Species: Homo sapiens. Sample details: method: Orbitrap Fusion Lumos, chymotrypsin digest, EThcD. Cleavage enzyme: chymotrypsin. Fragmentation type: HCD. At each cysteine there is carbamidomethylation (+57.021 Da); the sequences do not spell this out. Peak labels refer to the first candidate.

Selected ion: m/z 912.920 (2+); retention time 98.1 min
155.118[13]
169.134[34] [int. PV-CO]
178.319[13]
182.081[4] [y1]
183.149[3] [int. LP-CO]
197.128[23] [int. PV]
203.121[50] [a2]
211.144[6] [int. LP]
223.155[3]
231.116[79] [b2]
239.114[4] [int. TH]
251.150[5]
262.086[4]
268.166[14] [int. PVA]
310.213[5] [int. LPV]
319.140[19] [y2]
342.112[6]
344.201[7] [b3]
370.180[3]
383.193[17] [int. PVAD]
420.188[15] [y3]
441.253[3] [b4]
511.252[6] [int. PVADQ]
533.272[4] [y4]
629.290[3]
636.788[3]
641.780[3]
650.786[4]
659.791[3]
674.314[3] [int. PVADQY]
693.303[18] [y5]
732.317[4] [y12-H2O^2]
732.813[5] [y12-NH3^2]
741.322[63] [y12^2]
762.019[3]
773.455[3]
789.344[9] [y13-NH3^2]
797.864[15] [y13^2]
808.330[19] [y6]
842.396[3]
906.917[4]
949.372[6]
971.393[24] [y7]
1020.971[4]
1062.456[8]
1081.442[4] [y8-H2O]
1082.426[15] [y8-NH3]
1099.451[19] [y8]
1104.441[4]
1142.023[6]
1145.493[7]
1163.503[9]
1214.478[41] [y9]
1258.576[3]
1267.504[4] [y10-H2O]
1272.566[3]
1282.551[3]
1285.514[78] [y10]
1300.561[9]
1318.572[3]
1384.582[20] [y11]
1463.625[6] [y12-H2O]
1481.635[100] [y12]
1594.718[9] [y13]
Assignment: VMLPVADQYDCITHY
ID confidence: 0.99
Alternatives: n/a
PTMs: only the fixed ones; Molecular formula: C81H121N19O25S2; Theoretical neutral mass: 1823.8222 Da; Protein match: Haptoglobin-related protein (HPR, P00739); Location: 241-255; Species: Homo sapiens; Order taken from the database: V1-M2